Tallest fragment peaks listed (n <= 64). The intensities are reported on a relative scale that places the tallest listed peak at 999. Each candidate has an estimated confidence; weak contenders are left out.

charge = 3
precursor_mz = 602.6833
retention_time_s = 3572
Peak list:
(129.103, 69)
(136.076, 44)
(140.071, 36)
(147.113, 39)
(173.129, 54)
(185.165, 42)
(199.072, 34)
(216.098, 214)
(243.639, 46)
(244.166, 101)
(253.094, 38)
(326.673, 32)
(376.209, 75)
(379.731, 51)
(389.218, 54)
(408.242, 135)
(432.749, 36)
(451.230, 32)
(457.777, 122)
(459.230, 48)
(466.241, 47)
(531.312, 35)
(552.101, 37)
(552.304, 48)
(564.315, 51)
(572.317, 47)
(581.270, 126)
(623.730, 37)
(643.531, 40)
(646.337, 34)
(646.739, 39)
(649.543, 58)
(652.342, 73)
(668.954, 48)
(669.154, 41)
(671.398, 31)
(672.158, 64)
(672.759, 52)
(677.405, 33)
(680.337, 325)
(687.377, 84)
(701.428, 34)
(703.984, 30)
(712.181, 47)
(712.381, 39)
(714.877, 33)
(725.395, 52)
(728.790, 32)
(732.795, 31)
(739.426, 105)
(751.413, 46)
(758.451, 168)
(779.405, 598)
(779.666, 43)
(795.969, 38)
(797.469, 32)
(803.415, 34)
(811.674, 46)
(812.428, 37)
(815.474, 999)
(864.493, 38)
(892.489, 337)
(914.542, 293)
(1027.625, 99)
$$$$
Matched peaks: 147.113 [y1], 244.166 [y2], 701.428 [y6], 758.451 [y7], 379.731 [y7++], 815.474 [y8], 408.242 [y8++], 914.542 [y9], 457.777 [y9++], 1027.625 [y10], 739.426 [y14++], 795.969 [y15++], 216.098 [b2], 466.241 [b4], 581.270 [b5], 680.337 [b6], 779.405 [b7], 892.489 [b8], 725.395 [b14++], 129.103 [y1-H2O], 797.469 [y8-H2O], 199.072 [b2-NH3], 652.342 [a6], 751.413 [a7], 864.493 [a8], 253.094 [internal-HD], 451.230 [internal-HDVV]
Candidate: SQIHDVVLVGGSTRIPK
How sure: strong, 90%
Lower-ranked matches: nothing close
Modified residues: none
Monoisotopic mass: 1805.0159 Da
Explained intensity: 72%
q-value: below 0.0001
Neutral mass: 1805.028 Da
Order taken from the database: S1-Q2, S12-R14

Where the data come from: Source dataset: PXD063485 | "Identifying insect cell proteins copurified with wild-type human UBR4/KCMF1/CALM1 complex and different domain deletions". organism=Trichoplusia ni. Sample details: strain: High Five cells; material: purified recombinant human UBR4/KCMF1/CALM1 complex with copurified insect proteins; extract: HisTrap affinity and size-exclusion purification. The protease here was trypsin. Instrument: Orbitrap Exploris 480, HCD.